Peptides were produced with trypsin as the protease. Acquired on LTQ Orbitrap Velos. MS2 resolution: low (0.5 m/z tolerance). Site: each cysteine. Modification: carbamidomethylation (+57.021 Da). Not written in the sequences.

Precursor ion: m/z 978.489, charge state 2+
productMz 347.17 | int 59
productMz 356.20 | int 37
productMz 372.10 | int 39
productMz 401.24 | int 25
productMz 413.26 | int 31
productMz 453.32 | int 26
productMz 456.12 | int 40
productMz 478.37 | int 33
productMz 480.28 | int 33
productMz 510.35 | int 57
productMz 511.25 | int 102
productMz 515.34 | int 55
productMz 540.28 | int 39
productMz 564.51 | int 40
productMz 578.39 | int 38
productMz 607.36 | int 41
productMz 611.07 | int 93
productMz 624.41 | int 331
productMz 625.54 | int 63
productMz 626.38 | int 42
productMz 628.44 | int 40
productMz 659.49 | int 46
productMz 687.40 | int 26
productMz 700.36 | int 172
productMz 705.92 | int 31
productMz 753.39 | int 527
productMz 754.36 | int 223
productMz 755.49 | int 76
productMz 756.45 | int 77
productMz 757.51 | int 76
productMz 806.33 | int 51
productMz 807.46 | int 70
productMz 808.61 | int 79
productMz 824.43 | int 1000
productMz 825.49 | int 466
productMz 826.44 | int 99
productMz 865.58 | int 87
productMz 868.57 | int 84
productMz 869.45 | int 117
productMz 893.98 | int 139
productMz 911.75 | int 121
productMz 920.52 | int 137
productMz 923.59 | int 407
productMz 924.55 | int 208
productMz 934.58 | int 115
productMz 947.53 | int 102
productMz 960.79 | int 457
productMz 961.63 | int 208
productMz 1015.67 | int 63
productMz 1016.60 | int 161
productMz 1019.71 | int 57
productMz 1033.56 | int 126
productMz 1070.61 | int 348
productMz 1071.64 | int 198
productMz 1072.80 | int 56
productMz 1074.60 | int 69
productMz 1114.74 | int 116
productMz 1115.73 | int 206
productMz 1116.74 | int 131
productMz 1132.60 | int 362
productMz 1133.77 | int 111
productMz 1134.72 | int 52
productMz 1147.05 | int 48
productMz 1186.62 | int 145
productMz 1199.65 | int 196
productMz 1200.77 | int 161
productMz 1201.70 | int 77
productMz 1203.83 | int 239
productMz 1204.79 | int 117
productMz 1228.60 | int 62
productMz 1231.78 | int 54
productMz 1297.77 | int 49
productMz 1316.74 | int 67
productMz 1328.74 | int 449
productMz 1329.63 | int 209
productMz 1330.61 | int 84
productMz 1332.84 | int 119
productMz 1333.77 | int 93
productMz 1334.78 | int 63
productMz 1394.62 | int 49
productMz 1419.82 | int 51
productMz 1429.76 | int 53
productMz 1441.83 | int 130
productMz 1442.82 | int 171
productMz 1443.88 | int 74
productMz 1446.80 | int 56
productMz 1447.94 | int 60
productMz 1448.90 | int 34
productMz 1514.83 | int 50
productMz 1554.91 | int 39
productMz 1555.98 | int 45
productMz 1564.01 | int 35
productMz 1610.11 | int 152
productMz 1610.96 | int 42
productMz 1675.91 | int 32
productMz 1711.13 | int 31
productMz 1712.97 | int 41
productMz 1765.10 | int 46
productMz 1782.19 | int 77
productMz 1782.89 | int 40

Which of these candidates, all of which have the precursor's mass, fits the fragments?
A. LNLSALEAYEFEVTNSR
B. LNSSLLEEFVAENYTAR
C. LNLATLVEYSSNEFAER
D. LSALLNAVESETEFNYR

Answer: B
Per candidate, the matched b and y ions number 2 for A, 22 for B, 6 for C and 3 for D.

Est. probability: 0.99
Fragment matches:
- 824.43: y7
- 753.39: y6
- 825.49: y7 iso1
- 1328.74: y11
- 923.59: y8
- 1132.60: b10
- 1070.61: y9
- 624.41: y5
- 1203.83: b11
- 754.36: y6 iso1
- 1329.63: y11 iso1
- 924.55: y8 iso1
- 1115.73: b10-NH3
- 1071.64: y9 iso1
- 1199.65: y10
- 1016.60: b9-NH3
- 1200.77: y10 iso1
- 1186.62: b11-NH3
- 1116.74: b10-NH3 iso1
- 1441.83: y12
- 1033.56: b9
- 1332.84: b12
- 1204.79: b11 iso1
- 869.45: b8-NH3
- 1114.74: b10-H2O
- 1133.77: b10 iso1
- 1333.77: b12 iso1
- 868.57: b8-H2O
- 757.51: b7
- 807.46: y7-NH3
- 625.54: y5 iso1
- 1015.67: b9-H2O
- 1447.94: b13 iso1
- 347.17: y3
- 510.35: y4
- 1446.80: b13
- 515.34: b5
- 1429.76: b13-NH3
- 1555.98: y13 iso1
- 607.36: y5-NH3
- 628.44: b6
- 1554.91: y13